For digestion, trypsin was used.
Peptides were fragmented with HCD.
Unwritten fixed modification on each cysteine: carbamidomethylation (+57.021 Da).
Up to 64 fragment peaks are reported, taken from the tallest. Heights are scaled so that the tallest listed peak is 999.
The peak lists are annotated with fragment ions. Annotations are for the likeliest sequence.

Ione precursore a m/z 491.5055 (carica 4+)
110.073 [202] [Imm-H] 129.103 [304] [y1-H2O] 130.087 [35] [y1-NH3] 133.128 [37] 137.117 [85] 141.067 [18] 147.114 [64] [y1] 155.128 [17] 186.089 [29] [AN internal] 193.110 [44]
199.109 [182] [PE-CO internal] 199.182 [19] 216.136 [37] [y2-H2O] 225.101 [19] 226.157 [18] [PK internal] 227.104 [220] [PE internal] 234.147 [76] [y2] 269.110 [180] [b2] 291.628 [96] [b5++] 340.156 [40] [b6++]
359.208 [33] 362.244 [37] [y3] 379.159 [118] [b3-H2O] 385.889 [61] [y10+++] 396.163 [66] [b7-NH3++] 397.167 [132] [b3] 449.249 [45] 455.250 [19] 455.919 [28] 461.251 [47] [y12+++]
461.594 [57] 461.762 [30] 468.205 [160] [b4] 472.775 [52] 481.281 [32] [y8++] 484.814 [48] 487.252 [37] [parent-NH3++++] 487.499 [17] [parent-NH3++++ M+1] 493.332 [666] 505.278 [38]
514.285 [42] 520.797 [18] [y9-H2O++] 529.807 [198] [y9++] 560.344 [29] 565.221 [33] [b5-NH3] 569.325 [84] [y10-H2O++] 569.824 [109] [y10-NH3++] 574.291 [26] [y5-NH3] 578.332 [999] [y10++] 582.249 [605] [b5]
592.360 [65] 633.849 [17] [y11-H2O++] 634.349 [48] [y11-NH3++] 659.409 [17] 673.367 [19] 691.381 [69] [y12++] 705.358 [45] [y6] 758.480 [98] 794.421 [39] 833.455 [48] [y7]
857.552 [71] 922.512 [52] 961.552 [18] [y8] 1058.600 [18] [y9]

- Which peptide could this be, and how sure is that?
  HMQANPEPPKKNNDKSK (0.99)

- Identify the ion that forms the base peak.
  The ion y10++ gives the peak at m/z 578.332; it corresponds to the last 10 residues (PPKKNNDKSK), charge 2+.